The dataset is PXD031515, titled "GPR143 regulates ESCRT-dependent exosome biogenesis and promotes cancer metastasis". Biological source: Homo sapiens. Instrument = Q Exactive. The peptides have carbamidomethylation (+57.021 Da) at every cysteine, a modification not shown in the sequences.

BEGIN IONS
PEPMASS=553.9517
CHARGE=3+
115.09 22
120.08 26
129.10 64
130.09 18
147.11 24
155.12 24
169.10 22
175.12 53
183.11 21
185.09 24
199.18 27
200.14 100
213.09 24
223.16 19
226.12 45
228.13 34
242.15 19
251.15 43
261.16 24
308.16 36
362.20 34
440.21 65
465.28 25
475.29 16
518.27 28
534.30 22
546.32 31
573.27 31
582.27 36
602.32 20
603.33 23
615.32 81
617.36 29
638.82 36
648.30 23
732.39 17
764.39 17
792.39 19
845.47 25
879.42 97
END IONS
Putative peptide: HLTLSQTDM[Oxidation]AALTGGK
Probability correct: 0.99
Mods: oxidation on M9
Theoretical neutral mass: 1658.8298 Da
Error: +2.1 ppm
Intensity explained: 39%
Cleavages seen: 10 of 15
Fragment ions:
mz,ion
147.11,y1
261.16,y3
362.20,y4
475.29,y5
546.32,y6
617.36,y7
764.39,y8
879.42,y9
440.21,y9(2+)
251.15,b2
465.28,b4
129.10,y1-18
130.09,y1-17
534.30,b5-18
223.16,a2